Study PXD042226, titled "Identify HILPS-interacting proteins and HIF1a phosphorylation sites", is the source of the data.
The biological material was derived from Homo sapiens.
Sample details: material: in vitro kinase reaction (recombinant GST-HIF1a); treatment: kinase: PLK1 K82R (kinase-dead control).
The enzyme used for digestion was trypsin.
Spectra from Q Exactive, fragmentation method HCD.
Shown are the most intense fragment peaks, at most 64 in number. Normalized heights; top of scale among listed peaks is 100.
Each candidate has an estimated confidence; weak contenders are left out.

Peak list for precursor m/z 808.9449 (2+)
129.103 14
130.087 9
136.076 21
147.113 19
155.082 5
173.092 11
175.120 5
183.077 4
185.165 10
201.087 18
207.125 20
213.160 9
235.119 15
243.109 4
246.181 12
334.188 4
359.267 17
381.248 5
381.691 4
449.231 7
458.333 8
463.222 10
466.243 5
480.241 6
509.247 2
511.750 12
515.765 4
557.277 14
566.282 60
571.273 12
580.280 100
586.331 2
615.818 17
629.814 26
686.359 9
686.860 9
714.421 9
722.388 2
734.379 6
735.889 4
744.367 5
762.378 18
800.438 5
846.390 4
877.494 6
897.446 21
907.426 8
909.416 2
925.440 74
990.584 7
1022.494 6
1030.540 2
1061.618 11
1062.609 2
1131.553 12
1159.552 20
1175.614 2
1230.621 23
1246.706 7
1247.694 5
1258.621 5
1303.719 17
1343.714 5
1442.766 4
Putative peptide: none found
Precursor neutral mass: 1615.875 Da